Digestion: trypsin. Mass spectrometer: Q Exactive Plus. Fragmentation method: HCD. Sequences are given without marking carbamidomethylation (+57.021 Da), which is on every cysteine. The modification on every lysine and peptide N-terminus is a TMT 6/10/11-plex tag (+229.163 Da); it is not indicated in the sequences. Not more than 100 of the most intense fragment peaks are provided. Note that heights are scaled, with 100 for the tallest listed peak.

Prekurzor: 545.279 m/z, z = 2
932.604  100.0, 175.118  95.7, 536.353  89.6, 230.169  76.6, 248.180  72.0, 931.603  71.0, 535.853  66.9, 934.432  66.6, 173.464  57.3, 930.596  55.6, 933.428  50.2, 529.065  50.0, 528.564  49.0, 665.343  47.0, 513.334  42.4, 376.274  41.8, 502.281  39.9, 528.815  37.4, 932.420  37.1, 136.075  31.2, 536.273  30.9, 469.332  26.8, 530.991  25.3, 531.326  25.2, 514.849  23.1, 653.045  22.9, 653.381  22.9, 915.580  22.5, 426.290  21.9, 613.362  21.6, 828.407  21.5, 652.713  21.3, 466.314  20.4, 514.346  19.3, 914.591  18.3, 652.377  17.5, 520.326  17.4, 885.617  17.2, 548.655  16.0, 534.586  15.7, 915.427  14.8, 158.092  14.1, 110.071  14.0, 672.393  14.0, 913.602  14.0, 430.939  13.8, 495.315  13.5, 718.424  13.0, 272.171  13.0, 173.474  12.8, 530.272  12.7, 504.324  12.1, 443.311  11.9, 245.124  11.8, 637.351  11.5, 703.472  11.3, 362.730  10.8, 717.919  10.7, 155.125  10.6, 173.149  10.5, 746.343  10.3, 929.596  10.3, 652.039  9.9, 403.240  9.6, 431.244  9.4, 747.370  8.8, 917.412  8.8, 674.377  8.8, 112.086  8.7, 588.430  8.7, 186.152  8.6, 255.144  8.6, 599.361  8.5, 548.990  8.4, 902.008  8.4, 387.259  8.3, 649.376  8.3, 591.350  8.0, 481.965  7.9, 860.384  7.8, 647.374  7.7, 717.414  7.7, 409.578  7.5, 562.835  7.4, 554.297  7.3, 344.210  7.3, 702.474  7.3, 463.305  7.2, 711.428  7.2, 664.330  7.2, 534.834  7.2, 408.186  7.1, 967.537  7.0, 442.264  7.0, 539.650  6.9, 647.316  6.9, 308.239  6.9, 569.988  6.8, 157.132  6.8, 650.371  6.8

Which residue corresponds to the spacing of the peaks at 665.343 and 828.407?
The step is 163.064; tyrosine (Y) has residue mass 163.063 and matches it.

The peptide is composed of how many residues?
A total of 7 residues.

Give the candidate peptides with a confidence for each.
NSAYYSR, probability 0.98

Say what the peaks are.
175.118 y1 | 230.169 whole tag | 665.343 b4 | 502.281 b3 | 136.075 imm(Y) | 536.273 precursor-H2O++ | 828.407 b5 | 158.092 y1-NH3 | 245.124 y2-NH3 | 637.351 a4 | 746.343 y6 | 431.244 b2 | 112.086 imm(R-NH3) | 344.210 b1 | 408.186 y3-NH3